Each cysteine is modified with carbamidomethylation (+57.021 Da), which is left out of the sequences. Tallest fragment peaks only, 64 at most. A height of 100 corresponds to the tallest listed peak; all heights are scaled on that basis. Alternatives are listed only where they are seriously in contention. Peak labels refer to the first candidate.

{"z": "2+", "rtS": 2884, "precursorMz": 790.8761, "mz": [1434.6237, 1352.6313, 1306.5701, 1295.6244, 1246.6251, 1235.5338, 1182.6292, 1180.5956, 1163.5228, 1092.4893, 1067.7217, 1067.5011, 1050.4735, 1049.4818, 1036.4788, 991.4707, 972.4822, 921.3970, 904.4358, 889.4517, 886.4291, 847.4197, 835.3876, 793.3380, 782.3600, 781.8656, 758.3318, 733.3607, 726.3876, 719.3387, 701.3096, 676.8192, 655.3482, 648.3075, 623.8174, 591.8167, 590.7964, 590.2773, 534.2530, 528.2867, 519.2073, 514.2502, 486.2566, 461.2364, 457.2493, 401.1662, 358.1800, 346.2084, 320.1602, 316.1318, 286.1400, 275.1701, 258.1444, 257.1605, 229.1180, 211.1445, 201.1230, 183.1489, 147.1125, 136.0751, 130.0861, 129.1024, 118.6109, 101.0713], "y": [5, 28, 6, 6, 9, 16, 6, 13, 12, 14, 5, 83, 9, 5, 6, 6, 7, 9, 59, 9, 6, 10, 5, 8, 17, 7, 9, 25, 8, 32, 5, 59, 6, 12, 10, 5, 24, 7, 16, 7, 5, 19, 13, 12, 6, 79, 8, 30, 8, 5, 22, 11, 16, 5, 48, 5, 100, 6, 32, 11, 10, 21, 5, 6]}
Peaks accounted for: y1 +K (147.1125), y2 +Q (275.1701), y3 +A (346.2084), y4 +D (461.2364), y5 +E (590.2773), y7 +KE (847.4197), y8 +G (904.4358), y9 +Y (1067.5011), y9++ (534.2530), y10++ +I (590.7964), y11++ +D (648.3075), y12 +G (1352.6313), y12++ (676.8192), y13++ +I (733.3607), b2 +DI (229.1180), b3 +G (286.1400), b4 +D (401.1662), b5 +I (514.2502), b9 (991.4707), b11 +ED (1235.5338), b12 +A (1306.5701), b13 +Q (1434.6237), y1-H2O (129.1024), y1-NH3 (130.0861), y2-H2O (257.1605), y6-H2O (701.3096), y8-H2O (886.4291), y9-H2O (1049.4818), y9-NH3 (1050.4735), a2 (201.1230), a3 (258.1444), a5 (486.2566), precursor-H2O++ (781.8656), precursor-NH3++ (782.3600), immonium Q (101.0713), immonium Y (136.0751)
Potential peptides: {"DIGDIYGKEEDAQK": "near certain"}
Formula: C67H105N17O27 | Mass error: +0.7 ppm | Intensity explained: 78% | Measured neutral mass: 1579.738 Da

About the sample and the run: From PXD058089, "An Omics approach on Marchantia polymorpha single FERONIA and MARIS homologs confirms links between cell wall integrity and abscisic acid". Sampled organism(s): Marchantia polymorpha. The peptides come from proteins digested with trypsin. Instrument: Q Exactive Plus; fragmentation: HCD.